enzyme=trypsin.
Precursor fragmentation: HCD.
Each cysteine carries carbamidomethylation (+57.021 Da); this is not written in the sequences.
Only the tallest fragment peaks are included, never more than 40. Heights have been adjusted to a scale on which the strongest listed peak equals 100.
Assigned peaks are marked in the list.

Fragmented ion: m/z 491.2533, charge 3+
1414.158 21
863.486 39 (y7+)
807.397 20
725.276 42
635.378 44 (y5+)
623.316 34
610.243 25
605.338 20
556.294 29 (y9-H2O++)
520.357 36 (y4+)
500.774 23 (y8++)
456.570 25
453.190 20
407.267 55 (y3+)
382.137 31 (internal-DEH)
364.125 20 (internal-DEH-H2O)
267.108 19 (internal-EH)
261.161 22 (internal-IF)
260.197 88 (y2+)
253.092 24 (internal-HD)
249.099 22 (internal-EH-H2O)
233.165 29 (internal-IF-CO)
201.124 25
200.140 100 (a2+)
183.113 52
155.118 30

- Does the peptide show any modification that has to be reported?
  Modifications to report: none.

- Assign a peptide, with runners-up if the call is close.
  NLDEHDIDIFLK
Match probability: 99%

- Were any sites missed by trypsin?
  No missed sites.

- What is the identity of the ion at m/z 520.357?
  m/z 520.357, ion y4+, the last 4 residues (IFLK), charge 1+.

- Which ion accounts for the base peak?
  The ion at m/z 200.140 is a2+, corresponding to the first 2 residues (NL), charge 1+, minus CO.